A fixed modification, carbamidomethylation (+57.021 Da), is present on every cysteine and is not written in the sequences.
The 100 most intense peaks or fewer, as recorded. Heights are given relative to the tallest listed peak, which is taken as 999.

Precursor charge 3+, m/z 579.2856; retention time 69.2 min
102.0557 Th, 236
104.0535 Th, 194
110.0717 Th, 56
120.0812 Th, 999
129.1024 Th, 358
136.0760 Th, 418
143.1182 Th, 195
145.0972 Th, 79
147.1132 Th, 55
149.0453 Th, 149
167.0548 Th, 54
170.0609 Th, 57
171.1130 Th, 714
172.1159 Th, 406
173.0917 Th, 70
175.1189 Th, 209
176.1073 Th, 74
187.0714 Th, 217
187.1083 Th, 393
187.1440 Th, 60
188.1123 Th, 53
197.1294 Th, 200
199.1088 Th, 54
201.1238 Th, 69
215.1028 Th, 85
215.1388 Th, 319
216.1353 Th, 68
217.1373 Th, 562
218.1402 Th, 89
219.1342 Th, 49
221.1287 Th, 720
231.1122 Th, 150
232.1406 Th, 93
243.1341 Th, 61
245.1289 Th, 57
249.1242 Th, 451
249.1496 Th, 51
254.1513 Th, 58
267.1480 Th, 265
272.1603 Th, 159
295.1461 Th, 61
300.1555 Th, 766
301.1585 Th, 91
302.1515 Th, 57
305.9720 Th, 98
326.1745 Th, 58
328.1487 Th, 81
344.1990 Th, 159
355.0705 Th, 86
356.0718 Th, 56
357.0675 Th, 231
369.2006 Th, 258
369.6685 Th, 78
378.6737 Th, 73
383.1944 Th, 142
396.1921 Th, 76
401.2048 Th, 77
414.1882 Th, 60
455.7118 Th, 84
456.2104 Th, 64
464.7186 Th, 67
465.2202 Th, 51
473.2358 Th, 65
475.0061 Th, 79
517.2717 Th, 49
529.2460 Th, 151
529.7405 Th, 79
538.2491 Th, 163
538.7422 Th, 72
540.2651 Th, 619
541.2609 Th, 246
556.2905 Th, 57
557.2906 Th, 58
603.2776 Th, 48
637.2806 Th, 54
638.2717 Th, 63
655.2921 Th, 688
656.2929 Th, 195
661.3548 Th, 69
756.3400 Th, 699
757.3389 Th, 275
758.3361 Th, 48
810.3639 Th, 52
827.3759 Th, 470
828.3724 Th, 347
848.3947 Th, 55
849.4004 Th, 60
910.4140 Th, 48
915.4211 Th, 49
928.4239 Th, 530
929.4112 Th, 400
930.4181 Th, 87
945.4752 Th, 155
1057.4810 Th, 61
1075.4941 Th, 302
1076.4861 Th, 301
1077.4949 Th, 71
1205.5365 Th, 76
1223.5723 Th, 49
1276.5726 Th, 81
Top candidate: LGEITFFTATDGNHGR - near certain
Molecular formula: C76H114N22O25 | Calculated mass: 1734.8325 Da | Error: +1.4 ppm | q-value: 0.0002 | Residues the ladder does not order: L1-G2, I4-F6, G12-N13
Ion assignments:
| m/z | ion |
|---|---|
| 120.0812 | immonium F |
| 300.1555 | b3 |
| 221.1287 | int. TF-CO |
| 171.1130 | b2 |
| 756.3400 | y7 |
| 655.2921 | y6 |
| 540.2651 | y5 |
| 928.4239 | y9 |
| 827.3759 | y8 |
| 249.1242 | int. TF |
| 828.3724 | y8 isotope |
| 215.1388 | int. IT |
| 1075.4941 | y10 |
| 757.3389 | y7 isotope |
| 267.1480 | int. FF-CO |
| 369.2006 | y3 |
| 102.0557 | immonium E |
| 187.0714 | int. GE |
| 175.1189 | y1 |
| 197.1294 | int. IT-H2O |
| 656.2929 | y6 isotope |
| 143.1182 | a2 |
| 538.2491 | y10 2+ |
| 272.1603 | a3 |
| 529.2460 | y10-H2O 2+ |
| 231.1122 | int. TF-H2O |
| 232.1406 | y2 |
| 301.1585 | b3 isotope |
| 455.7118 | y9-H2O 2+ |
| 328.1487 | y6 2+ |
| 529.7405 | y10-NH3 2+ |
| 145.0972 | int. TA-CO |
| 369.6685 | y7-H2O 2+ |
| 401.2048 | int. GEIT |
| 396.1921 | int. TFF |
| 1205.5365 | y11-NH3 |
| 378.6737 | y7 2+ |
| 173.0917 | int. TA |
| 661.3548 | b6 |
| 464.7186 | y9 2+ |
| 456.2104 | y9-H2O 2+ isotope |
| 1057.4810 | y10-H2O |
| 243.1341 | int. EI |
| 295.1461 | int. FF |
| 187.1440 | int. IT-CO |
| 414.1882 | y8 2+ |
| 110.0717 | immonium H |
| 637.2806 | y6-H2O |
| 465.2202 | y9 2+ isotope |
| 758.3361 | y7 2nd isotope |
| 910.4140 | y9-H2O |

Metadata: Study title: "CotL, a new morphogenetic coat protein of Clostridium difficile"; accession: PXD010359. The sample was obtained from Clostridioides difficile 630. Experimental condition: strain: 630; material: spores; extract: total spore proteins, urea 8 M. The peptides come from proteins digested with trypsin. Measured on Q Exactive HF (HCD).